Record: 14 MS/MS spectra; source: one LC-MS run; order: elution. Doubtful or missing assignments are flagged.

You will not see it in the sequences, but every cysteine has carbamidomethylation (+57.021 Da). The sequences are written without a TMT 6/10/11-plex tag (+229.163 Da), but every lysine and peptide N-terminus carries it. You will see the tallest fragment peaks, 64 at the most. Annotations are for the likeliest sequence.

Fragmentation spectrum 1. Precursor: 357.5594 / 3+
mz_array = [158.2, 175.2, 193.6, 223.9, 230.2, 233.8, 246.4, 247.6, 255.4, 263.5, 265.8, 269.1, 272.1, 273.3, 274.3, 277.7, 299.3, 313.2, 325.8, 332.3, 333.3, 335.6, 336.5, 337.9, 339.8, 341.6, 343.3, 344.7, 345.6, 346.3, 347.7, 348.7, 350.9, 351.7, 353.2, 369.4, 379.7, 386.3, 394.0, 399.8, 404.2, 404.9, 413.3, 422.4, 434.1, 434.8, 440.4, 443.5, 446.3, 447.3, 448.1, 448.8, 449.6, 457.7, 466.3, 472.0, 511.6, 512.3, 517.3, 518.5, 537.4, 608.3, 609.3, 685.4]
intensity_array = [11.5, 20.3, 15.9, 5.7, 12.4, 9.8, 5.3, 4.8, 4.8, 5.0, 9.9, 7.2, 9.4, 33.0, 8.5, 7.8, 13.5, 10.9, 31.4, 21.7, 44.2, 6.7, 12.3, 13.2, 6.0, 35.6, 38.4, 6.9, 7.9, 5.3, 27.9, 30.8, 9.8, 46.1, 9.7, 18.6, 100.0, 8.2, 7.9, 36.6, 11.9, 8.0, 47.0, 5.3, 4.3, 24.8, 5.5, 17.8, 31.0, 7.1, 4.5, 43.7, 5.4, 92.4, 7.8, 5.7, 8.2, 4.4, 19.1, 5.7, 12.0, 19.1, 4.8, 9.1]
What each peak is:
175.2 → y1
246.4 → y2
333.3 → y3
446.3 → y4
223.9 → y4 2+
517.3 → y5
685.4 → y7
343.3 → y7 2+
386.3 → b1
313.2 → b4 2+
413.3 → b6 2+
448.8 → b7 2+
537.4 → b3-NH3
351.7 → parent-H2O 3+
447.3 → y4 13C
518.5 → y5 13C
Peptide: RPAALSAR
Estimated confidence: 80%
Competing matches: something else [20%]

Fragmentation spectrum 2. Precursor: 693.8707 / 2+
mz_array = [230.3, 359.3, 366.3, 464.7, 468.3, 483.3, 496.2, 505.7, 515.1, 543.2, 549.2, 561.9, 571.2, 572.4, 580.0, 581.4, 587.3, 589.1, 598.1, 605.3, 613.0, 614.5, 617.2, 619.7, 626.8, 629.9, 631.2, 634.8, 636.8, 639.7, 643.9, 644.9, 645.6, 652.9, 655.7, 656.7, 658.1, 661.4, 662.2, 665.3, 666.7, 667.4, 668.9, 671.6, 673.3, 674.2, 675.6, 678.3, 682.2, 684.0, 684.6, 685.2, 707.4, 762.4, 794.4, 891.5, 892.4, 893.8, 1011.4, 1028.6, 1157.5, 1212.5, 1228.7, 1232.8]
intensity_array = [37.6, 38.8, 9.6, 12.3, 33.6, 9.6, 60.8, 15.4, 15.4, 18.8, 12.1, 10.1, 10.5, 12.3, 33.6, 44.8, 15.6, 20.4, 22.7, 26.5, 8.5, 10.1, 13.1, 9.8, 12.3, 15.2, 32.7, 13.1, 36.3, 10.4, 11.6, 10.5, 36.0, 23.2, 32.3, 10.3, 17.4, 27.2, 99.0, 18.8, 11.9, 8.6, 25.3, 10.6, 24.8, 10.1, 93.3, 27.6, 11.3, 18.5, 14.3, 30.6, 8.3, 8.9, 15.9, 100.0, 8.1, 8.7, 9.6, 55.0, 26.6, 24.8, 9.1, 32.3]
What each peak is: nothing assigned
Peptide: unidentified

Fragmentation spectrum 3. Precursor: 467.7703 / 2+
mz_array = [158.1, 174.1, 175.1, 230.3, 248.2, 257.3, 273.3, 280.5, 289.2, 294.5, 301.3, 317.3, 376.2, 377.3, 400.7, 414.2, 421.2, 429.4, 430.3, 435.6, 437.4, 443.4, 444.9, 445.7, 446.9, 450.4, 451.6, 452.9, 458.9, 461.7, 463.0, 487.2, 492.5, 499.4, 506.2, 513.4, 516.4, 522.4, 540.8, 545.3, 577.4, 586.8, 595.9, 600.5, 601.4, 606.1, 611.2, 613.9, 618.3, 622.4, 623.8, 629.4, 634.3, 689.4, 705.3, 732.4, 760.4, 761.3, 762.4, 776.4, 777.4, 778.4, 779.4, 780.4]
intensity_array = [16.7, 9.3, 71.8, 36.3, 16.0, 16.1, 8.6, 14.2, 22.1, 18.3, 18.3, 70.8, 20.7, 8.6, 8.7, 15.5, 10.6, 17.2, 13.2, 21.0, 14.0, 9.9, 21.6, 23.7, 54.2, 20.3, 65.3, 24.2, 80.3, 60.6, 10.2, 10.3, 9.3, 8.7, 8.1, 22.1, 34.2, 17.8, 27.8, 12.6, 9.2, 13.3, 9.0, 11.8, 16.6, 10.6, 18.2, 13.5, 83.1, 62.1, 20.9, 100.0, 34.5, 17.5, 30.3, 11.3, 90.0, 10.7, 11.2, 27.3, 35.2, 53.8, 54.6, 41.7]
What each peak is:
175.1 → y1
506.2 → y4
577.4 → y5
634.3 → y6
301.3 → b1
429.4 → b3
516.4 → b4
629.4 → b5
760.4 → b6
458.9 → parent-H2O 2+
761.3 → b6 13C
Peptide: AGASIMR
Estimated confidence: 80%
Competing matches: something else [20%]

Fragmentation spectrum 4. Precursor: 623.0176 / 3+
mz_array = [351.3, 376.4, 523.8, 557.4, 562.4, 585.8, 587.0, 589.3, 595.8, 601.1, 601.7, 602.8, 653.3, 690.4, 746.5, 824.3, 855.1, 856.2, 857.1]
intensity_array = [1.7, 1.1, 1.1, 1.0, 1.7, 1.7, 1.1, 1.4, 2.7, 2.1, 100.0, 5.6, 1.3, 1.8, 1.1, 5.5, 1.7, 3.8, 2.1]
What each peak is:
690.4 → y5
Peptide: NKPTM[Oxidation]MGAGEK
Estimated confidence: 70%
Competing matches: NKPTMM[Oxidation]GAGEK [15%]
The fragments leave the site open.
Source protein: Actin 2 (PAPYR_5869, A0ABQ8UGT6)

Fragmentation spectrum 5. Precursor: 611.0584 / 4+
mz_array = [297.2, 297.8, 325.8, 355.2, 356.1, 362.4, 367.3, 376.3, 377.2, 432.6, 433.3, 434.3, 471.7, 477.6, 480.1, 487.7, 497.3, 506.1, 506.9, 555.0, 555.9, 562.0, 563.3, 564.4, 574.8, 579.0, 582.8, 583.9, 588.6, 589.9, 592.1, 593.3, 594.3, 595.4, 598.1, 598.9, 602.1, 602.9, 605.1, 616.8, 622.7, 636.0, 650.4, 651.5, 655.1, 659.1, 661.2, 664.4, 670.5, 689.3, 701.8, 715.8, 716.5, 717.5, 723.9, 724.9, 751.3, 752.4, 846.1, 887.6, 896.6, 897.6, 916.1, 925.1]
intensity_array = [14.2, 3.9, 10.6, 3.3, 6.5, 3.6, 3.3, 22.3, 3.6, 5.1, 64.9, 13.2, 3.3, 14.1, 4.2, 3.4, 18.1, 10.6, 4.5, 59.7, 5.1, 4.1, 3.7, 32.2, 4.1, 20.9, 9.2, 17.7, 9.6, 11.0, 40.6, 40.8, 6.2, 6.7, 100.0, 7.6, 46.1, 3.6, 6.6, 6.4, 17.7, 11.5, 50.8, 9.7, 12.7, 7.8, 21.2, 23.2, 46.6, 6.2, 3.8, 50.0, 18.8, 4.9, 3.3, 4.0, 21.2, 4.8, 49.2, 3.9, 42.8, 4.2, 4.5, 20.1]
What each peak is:
376.3 → y1
433.3 → y2
593.3 → y3
297.2 → y3 2+
650.4 → y4
325.8 → y4 2+
751.3 → y5
715.8 → b10 2+
846.1 → b12 2+
564.4 → b12 3+
896.6 → b13 2+
598.1 → b13 3+
925.1 → b14 2+
670.5 → b15 3+
636.0 → y9 2+ or b9 2+
377.2 → y1 13C
434.3 → y2 13C
594.3 → y3 13C
651.5 → y4 13C
752.4 → y5 13C
Peptide: THTGERPYVCPYTGCGK
Estimated confidence: 95%
Modifications: only the fixed ones
Share of listed intensity explained: 56%
Source protein: Zinc finger protein (PAPYR_7036, A0ABQ8UDX1)
Residues the ladder does not order: T1-C10, P11-Y12

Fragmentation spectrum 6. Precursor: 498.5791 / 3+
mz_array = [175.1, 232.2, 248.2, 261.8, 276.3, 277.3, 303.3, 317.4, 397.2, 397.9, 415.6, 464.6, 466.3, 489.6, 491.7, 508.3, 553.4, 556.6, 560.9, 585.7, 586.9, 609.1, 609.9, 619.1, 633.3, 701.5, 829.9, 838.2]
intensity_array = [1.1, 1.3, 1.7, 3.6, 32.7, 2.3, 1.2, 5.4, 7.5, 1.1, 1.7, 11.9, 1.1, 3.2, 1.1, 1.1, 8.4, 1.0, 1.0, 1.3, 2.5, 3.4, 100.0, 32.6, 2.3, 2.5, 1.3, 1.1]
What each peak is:
276.3 → y2
701.5 → y5
397.2 → b4 2+
609.9 → b7 2+
464.6 → y7-H2O 2+
Peptide: RYEDYFDTR
Estimated confidence: 35%
Competing matches: something else [65%]

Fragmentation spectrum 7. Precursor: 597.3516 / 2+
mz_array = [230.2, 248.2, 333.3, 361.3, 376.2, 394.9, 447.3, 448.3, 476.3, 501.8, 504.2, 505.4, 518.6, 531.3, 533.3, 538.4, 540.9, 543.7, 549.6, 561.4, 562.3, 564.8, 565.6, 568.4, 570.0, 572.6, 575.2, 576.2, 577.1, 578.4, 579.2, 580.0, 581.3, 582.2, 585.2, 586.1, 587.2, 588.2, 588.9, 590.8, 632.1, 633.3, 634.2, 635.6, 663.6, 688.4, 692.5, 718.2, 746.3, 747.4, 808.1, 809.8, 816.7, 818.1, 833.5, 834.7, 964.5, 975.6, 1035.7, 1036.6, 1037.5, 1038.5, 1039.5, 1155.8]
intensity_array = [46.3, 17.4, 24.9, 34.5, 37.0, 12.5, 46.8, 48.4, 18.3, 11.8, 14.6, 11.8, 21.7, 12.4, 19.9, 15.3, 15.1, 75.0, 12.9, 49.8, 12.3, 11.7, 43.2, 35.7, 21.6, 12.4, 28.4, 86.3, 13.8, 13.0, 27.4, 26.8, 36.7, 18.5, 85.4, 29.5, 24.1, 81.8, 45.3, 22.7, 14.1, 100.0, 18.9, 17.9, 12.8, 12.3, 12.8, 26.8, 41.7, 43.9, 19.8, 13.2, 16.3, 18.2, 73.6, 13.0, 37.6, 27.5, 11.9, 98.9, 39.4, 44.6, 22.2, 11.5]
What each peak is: nothing assigned
Peptide: not identified

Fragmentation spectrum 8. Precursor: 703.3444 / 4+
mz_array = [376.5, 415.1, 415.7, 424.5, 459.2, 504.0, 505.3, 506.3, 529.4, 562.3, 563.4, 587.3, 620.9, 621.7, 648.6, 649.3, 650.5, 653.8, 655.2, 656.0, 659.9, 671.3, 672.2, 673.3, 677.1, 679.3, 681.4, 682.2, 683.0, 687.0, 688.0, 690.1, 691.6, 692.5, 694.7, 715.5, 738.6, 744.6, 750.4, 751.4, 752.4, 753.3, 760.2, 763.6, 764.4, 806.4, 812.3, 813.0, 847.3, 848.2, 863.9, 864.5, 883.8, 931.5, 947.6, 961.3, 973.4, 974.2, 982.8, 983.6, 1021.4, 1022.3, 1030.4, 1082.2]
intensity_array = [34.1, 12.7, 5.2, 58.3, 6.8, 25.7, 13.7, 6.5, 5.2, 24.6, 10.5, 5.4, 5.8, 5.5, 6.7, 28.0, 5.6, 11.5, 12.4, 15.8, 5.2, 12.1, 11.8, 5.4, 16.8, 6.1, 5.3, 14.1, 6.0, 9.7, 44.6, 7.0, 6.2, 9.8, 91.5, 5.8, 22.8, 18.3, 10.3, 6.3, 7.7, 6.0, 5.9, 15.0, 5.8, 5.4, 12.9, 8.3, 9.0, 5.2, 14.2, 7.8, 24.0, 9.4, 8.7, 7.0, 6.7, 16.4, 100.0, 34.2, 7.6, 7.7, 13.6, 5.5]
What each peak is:
505.3 → y2
562.3 → y3
649.3 → y4
750.4 → y5
847.3 → y6
687.0 → y16 3+
681.4 → b4
752.4 → b5
376.5 → b5 2+
883.8 → b13 2+
982.8 → b15 2+
688.0 → b16 3+
931.5 → y7-NH3
655.2 → b9 2+ or b15 3+
563.4 → y3 13C
650.5 → y4 13C
848.2 → y6 13C
Peptide: HGCPAPNCWHVGYPTPTSGEK
Estimated confidence: 98%
Modifications: only the fixed ones
Share of listed intensity explained: 37%
Source protein: PH domain-containing protein (PAPYR_9573, A0ABQ8UC73)
Residues the ladder does not order: H1-P4, P6-Y13, P14-T15, E20-K21

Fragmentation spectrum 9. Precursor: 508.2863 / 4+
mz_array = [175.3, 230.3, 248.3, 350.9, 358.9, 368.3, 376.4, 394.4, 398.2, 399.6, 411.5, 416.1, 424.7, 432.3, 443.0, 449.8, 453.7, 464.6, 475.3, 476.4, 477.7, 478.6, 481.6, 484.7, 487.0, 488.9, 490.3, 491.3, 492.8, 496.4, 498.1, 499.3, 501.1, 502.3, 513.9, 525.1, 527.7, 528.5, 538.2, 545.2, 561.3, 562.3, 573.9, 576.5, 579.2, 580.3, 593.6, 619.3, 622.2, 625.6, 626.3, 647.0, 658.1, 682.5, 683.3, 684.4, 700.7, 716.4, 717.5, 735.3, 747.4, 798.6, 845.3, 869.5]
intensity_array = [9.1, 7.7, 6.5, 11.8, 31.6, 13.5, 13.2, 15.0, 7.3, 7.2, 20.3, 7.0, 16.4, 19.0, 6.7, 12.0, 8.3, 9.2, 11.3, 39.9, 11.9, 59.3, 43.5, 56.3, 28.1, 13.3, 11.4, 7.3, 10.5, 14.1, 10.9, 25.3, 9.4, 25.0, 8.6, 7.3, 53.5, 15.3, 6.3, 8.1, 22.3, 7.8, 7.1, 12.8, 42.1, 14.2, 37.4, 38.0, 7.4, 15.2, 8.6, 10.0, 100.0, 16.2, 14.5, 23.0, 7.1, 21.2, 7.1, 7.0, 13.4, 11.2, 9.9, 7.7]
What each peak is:
175.3 → y1
432.3 → y3
579.2 → y4
716.4 → y5
358.9 → y5 2+
845.3 → y6
488.9 → y7 2+
538.2 → y8 2+
573.9 → y9 2+
622.2 → y10 2+
700.7 → b2
350.9 → b2 2+
394.4 → b3 2+
443.0 → b4 2+
478.6 → b5 2+
527.7 → b6 2+
593.6 → b7 2+
658.1 → b8 2+
484.7 → b9 3+
561.3 → y4-H2O
682.5 → b2-H2O
580.3 → y4 13C
Peptide: KISPAVMEHFQER
Estimated confidence: 98%
Modifications: only the fixed ones
Share of listed intensity explained: 49%
Source protein: DEAD-box ATP-dependent RNA helicase 28 (PAPYR_582, A0ABQ8UTZ3)
Residues the ladder does not order: K1-I2, Q11-E12

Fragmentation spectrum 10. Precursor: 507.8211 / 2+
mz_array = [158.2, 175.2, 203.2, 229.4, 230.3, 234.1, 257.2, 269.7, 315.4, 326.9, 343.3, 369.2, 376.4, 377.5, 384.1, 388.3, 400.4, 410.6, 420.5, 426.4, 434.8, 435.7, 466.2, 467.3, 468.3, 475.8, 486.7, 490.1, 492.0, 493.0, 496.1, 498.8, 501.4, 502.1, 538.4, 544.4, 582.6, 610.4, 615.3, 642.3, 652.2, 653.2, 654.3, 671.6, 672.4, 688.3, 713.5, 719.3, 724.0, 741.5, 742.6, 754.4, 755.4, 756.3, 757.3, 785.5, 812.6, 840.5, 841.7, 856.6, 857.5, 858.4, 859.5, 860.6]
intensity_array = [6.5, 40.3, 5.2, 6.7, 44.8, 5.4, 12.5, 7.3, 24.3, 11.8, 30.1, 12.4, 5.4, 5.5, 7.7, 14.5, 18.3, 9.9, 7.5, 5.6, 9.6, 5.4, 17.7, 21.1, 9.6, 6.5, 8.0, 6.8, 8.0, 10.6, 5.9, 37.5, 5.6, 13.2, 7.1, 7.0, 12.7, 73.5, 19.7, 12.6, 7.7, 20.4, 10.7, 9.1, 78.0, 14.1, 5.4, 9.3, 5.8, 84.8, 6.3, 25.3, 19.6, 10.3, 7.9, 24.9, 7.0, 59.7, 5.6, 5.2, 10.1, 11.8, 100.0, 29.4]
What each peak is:
175.2 → y1
615.3 → y5
672.4 → y6
343.3 → b1
400.4 → b2
610.4 → b4
741.5 → b5
840.5 → b6
257.2 → y2-NH3
501.4 → y4-NH3
315.4 → a1
713.5 → a5
812.6 → a6
498.8 → parent-H2O 2+
742.6 → b5 13C
841.7 → b6 13C
Peptide: LGPIMVR
Estimated confidence: 75%
Competing matches: something else [25%]

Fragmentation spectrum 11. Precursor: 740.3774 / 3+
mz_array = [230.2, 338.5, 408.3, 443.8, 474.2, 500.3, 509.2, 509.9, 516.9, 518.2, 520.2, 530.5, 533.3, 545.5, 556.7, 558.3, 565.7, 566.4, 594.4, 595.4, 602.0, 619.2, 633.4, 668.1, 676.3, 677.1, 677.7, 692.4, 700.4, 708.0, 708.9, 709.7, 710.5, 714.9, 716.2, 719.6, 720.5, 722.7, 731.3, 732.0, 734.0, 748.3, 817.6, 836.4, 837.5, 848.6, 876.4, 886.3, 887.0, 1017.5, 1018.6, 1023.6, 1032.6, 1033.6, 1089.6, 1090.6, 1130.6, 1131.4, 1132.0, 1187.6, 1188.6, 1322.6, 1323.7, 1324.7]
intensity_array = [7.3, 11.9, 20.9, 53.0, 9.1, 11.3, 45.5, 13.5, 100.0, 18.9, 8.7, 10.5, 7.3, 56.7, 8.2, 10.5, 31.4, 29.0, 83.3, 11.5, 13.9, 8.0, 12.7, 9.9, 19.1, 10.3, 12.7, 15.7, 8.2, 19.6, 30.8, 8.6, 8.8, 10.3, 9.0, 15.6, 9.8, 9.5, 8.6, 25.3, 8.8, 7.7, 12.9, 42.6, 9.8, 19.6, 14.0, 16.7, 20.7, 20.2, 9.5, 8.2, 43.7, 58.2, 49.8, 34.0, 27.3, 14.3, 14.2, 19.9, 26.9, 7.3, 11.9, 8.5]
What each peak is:
676.3 → y5
836.4 → y6
1032.6 → y8
516.9 → y8 2+
1089.6 → y9
545.5 → y9 2+
602.0 → y10 2+
558.3 → b3
443.8 → b6 2+
1017.5 → b7
509.2 → b7 2+
1130.6 → b8
565.7 → b8 2+
1187.6 → b9
594.4 → b9 2+
692.4 → b11 2+
677.1 → y5 13C
837.5 → y6 13C
1018.6 → b7 13C
1090.6 → y9 13C
Peptide: EAQQEAMLGPVCPLQYR
Estimated confidence: 99%
Modifications: only the fixed ones
Share of listed intensity explained: 53%
Source protein: Intraflagellar transport protein 56 (PAPYR_3056, A0ABQ8URU3)
Residues the ladder does not order: E1-Q3, Q4-A6, P10-V11, P13-R17

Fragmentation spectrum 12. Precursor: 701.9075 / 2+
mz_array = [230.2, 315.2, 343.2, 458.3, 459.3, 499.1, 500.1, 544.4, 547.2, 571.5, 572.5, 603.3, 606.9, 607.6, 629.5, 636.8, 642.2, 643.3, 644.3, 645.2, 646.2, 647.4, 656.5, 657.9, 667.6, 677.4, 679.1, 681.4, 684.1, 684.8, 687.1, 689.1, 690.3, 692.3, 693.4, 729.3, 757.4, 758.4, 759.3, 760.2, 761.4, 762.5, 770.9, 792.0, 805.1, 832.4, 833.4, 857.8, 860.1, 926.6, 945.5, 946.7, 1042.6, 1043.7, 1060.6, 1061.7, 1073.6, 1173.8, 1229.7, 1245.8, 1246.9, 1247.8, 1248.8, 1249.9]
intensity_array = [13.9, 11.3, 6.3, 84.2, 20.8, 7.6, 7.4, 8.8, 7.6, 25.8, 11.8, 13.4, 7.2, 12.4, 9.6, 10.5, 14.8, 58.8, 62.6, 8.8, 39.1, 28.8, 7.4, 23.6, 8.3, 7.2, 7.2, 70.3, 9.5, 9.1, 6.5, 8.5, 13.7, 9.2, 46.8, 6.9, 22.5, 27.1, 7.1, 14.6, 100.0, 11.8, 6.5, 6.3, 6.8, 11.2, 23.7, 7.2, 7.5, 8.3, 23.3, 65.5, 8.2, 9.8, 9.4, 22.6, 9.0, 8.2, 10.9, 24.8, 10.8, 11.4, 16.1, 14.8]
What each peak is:
646.2 → y6
832.4 → y7
945.5 → y8
1060.6 → y9
343.2 → b1
458.3 → b2
757.4 → b4
315.2 → a1
729.3 → a4
693.4 → parent-H2O 2+
459.3 → b2 13C
Peptide: IDLWPAFVGR
Estimated confidence: 55%
Competing matches: something else [45%]

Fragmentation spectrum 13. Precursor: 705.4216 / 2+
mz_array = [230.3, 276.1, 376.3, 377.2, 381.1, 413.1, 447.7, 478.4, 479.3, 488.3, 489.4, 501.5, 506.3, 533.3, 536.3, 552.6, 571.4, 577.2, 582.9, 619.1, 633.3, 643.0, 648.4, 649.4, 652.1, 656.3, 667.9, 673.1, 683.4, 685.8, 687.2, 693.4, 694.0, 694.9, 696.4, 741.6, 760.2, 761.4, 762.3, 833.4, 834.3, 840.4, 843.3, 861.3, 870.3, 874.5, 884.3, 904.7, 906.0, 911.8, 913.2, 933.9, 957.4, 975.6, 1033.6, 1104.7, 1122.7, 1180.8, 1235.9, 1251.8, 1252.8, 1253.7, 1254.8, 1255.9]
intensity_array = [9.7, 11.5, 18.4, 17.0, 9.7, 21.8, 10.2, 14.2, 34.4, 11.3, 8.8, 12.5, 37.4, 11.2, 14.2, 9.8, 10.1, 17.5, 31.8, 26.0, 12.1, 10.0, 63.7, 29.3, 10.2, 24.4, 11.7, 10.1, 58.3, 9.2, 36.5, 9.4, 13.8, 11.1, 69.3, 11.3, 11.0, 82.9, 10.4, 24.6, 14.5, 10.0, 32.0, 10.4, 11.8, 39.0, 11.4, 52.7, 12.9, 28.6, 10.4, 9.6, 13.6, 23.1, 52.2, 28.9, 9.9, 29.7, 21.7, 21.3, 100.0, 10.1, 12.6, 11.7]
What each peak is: nothing assigned
Peptide: unknown

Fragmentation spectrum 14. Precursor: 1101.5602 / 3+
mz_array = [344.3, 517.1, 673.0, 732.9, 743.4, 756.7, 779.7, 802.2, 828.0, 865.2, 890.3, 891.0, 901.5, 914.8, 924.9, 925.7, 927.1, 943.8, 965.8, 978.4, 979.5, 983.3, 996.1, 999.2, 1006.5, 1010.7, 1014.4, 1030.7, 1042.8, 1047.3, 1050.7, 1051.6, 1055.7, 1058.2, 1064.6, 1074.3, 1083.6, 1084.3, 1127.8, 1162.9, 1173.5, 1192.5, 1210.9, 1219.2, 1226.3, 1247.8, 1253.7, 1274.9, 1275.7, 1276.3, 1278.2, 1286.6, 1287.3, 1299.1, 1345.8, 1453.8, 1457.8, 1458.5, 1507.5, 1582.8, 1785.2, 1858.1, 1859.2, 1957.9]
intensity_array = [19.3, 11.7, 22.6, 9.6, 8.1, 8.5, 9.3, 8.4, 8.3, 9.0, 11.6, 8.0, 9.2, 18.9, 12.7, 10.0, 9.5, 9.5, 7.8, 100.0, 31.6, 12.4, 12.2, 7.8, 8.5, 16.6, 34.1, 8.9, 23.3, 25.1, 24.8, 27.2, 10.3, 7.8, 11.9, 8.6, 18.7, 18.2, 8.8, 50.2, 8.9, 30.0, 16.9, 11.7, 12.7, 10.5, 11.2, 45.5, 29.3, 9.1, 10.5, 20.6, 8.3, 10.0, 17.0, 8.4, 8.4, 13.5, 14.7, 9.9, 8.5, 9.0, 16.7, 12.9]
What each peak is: nothing assigned
Peptide: none found

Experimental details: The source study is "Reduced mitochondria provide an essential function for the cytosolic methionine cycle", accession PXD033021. Organism(s): Paratrimastix pyriformis. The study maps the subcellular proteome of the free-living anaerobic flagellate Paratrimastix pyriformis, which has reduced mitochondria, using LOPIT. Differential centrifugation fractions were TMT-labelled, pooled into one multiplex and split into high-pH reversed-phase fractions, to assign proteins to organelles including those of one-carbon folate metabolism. Experimental condition: material: cells; tmt channels: differential centrifugation subcellular fractions (LOPIT). The proteins underwent trypsin digestion. Instrument: Orbitrap Fusion; fragmentation: CID. Fragment masses are of low resolution, good to about 0.5 m/z.